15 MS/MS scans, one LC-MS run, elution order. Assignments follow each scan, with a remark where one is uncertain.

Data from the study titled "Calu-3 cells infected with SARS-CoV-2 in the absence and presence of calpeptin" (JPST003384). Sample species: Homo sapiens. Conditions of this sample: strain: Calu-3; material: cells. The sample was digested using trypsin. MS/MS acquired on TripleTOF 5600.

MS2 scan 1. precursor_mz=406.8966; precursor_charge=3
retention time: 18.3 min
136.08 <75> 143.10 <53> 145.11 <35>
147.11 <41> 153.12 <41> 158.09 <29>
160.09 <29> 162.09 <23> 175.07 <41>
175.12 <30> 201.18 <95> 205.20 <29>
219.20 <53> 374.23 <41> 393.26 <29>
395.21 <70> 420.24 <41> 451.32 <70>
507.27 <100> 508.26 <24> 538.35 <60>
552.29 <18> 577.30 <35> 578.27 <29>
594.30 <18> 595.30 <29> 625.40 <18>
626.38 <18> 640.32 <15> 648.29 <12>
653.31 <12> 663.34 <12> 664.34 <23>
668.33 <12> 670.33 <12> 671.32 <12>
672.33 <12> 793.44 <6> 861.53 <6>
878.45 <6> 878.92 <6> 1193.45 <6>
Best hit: unidentified

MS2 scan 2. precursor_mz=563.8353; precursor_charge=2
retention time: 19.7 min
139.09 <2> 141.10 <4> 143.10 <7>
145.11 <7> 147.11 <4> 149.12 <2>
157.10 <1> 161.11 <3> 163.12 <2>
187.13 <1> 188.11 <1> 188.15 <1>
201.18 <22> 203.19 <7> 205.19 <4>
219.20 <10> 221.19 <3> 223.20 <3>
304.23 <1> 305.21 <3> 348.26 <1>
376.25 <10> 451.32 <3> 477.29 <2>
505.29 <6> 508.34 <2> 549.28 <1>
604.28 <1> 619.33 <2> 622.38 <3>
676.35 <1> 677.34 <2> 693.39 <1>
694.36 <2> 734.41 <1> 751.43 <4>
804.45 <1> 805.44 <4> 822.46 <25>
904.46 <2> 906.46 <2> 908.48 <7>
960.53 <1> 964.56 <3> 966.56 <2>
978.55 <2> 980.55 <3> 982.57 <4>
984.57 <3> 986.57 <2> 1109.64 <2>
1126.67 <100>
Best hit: no reliable match

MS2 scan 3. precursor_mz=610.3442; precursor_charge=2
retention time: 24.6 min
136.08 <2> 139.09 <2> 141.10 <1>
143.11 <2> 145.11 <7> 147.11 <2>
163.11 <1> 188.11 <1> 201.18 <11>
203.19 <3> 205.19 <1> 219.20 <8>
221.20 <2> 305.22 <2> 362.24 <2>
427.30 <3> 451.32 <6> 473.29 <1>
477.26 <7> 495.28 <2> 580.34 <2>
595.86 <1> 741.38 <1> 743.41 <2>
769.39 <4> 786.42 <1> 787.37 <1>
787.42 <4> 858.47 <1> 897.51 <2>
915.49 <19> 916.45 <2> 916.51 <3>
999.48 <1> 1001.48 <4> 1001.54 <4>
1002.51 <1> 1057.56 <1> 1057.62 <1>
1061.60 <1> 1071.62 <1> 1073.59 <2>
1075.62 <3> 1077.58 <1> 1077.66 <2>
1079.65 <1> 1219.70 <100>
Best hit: unidentified

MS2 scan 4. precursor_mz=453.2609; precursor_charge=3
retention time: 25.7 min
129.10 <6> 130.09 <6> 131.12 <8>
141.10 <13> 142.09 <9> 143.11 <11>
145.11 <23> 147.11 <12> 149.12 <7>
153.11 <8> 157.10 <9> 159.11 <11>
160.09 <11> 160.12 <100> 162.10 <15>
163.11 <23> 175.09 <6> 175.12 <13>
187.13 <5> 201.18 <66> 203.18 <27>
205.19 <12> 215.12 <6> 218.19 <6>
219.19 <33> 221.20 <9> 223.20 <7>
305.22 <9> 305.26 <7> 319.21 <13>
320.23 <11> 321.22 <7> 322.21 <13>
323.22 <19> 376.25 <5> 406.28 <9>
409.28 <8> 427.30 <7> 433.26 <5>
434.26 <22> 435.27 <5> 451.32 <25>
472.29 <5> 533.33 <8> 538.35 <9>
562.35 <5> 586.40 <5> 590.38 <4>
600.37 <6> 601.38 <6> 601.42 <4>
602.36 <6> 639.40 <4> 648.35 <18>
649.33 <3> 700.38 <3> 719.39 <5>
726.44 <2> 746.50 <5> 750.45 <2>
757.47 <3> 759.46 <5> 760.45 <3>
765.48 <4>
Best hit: [iTRAQ8plex]-EVDATSK[iTRAQ8plex]
Posterior probability: 85%
Interpreted peaks: 305.22 (intact tag), 434.26 (b1), 451.32 (y1), 533.33 (b2), 538.35 (y2), 639.40 (y3), 648.35 (b3), 719.39 (b4)

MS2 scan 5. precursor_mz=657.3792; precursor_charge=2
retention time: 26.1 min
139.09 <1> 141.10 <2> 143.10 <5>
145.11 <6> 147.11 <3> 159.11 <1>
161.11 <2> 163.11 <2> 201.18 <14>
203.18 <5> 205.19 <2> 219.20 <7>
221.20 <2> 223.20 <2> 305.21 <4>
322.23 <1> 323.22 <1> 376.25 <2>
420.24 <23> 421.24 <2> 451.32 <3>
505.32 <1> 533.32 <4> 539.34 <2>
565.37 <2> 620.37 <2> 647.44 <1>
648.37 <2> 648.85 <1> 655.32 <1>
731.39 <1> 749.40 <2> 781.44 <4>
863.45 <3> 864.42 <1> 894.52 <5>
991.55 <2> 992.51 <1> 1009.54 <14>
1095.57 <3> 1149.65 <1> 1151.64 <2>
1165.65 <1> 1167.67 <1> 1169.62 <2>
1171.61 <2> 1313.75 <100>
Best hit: none found

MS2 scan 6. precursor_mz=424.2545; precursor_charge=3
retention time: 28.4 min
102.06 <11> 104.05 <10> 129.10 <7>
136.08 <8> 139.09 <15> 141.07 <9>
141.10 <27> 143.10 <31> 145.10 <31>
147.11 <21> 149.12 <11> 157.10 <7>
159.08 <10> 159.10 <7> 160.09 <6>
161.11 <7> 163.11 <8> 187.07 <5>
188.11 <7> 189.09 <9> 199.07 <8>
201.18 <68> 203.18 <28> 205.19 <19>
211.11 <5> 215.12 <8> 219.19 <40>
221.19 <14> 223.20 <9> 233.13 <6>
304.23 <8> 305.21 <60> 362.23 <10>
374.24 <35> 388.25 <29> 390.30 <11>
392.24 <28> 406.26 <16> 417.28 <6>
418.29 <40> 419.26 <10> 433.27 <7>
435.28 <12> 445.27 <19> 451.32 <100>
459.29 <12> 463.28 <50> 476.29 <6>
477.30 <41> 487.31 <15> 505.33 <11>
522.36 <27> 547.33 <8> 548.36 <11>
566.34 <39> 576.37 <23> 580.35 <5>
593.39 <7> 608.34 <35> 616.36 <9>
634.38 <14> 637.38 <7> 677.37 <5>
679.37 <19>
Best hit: not identified

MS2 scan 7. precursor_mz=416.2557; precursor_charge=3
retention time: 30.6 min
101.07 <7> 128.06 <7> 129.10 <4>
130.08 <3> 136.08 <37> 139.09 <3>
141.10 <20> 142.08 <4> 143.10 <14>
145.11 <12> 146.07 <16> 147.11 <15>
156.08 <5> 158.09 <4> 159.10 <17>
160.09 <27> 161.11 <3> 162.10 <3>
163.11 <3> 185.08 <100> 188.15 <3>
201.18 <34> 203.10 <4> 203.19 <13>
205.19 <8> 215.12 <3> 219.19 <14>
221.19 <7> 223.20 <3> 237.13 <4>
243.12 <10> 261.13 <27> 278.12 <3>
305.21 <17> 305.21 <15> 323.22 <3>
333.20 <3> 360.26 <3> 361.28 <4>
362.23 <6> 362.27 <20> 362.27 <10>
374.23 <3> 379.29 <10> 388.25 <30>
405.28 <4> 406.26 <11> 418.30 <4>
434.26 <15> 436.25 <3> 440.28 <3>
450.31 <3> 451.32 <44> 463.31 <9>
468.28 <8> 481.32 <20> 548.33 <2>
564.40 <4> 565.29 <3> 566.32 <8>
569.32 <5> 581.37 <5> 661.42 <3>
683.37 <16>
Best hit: no peptide assigned

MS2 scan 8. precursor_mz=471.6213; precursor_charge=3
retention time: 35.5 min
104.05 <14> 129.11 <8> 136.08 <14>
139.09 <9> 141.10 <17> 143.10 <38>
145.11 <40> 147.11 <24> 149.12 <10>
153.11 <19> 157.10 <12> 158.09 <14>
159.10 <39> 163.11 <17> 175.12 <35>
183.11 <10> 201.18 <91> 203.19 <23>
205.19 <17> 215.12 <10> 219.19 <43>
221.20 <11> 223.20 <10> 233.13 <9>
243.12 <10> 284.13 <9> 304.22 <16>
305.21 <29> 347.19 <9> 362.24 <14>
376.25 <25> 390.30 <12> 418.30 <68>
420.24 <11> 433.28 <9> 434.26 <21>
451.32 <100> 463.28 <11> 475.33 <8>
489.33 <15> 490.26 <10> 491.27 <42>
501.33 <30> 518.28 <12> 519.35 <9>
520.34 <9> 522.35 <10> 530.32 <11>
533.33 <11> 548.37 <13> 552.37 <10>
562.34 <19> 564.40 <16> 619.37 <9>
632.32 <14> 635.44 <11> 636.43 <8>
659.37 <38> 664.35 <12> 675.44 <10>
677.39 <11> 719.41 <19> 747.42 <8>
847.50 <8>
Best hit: unknown

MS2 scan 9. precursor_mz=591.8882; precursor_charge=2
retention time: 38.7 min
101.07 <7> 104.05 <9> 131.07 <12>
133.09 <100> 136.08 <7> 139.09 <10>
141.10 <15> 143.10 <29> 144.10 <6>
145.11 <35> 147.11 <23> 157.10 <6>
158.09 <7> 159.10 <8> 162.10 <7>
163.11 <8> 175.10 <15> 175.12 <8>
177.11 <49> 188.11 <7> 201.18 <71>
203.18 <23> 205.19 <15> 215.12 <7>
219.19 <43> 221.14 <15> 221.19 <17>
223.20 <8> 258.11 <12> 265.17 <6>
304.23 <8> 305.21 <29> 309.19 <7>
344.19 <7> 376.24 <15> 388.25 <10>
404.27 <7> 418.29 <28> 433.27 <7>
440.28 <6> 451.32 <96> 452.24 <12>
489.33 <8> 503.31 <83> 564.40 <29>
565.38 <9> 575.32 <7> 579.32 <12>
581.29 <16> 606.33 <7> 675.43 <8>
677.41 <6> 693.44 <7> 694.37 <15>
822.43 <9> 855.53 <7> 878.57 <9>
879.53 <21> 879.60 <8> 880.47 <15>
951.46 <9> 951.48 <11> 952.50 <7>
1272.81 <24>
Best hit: no confident match

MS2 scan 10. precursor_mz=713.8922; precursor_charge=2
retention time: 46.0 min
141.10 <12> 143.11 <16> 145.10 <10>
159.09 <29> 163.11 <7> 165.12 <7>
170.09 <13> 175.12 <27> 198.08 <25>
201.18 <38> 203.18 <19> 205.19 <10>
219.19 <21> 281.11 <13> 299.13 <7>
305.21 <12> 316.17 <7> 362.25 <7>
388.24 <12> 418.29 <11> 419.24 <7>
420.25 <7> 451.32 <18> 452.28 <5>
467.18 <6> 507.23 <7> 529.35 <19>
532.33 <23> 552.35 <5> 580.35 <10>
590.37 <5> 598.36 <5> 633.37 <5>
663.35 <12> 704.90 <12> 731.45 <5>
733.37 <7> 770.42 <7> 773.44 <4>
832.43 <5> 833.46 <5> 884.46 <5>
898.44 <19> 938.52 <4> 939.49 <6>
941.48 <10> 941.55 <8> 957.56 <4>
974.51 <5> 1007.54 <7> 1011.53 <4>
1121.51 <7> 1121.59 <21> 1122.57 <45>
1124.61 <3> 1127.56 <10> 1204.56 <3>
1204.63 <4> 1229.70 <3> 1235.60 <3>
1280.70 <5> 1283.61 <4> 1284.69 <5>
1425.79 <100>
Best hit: [iTRAQ8plex]-TTFEDLIQR
Posterior probability: 40%
Interpreted peaks: 175.12 (y1), 529.35 (y4), 704.90 (precursor-H2O++), 898.44 (b5), 1011.53 (b6), 1124.61 (b7)

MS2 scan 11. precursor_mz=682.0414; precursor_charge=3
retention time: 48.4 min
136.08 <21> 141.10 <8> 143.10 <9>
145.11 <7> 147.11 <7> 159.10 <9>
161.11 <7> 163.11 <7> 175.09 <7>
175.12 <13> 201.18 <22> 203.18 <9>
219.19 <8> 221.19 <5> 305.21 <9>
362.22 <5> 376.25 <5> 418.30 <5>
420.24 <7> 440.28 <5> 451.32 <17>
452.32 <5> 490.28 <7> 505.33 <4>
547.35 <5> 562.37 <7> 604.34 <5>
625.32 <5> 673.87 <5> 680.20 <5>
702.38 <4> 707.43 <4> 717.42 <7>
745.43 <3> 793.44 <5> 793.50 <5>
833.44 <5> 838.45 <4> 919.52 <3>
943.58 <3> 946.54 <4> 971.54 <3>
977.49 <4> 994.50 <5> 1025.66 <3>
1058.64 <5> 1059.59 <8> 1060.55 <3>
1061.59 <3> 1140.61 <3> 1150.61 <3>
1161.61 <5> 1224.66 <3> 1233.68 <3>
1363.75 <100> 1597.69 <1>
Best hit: none found

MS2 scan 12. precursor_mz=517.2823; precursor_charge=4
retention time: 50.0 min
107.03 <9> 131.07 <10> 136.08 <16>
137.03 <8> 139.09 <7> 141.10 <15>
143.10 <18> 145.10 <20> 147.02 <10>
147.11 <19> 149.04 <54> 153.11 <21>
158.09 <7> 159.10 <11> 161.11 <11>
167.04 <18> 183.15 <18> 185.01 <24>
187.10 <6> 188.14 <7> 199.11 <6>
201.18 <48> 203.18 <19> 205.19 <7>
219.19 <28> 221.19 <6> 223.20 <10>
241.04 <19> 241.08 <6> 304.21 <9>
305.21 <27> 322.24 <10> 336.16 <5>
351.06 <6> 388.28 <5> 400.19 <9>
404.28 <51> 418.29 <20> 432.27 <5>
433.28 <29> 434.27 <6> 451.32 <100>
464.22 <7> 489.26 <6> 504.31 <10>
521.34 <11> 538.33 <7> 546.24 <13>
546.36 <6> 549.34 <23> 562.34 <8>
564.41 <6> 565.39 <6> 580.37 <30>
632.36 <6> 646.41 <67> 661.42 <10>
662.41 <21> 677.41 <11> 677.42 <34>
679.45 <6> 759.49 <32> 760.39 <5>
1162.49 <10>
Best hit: unknown

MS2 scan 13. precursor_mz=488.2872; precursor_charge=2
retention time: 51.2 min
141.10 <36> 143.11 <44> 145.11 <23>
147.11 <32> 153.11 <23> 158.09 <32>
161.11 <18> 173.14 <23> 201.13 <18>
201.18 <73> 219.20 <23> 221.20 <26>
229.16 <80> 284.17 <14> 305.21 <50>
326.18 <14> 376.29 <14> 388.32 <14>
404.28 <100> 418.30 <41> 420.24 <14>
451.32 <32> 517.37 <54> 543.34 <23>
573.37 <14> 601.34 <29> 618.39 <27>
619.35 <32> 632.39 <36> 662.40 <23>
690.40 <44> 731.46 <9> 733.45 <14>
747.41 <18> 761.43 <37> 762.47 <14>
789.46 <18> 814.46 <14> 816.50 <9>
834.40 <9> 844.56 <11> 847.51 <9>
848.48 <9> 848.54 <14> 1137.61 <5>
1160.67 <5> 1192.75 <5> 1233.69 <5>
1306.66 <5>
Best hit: unassigned

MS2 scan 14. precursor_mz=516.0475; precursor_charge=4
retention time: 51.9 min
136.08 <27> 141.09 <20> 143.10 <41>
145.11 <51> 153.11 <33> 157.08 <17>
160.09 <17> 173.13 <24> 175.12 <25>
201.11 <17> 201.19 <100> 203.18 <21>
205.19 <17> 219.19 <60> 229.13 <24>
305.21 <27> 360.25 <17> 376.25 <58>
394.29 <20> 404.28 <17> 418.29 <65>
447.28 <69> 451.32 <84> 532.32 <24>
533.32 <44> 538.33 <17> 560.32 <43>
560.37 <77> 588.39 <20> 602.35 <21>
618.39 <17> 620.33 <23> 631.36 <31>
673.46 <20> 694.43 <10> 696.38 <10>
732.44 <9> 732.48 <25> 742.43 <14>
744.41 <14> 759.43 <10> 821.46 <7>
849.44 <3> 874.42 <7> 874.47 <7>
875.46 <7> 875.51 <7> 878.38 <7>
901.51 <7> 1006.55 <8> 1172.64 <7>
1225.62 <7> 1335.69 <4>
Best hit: [iTRAQ8plex]-LAALSDRETRLQEVR
Posterior probability: 80%
Interpreted peaks: 175.12 (y1), 305.21 (intact tag), 418.29 (b1), 560.37 (b3), 631.36 (b9++), 673.46 (b4), 821.46 (b12-NH3++), 875.51 (b6), 901.51 (y7)

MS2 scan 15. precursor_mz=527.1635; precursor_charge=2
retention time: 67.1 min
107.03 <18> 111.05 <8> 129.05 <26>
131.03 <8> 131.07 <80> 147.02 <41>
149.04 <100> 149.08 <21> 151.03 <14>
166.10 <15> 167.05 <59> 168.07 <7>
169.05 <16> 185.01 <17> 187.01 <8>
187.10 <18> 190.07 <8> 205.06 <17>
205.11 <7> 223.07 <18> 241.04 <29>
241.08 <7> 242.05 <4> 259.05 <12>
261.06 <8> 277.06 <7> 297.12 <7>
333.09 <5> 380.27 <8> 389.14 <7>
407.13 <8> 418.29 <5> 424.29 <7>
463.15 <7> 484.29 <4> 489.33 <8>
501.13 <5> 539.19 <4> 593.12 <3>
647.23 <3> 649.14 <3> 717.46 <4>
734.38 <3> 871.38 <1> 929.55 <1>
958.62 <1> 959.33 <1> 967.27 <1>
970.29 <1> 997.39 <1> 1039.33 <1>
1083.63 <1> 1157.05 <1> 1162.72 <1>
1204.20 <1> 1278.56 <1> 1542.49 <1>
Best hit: unassigned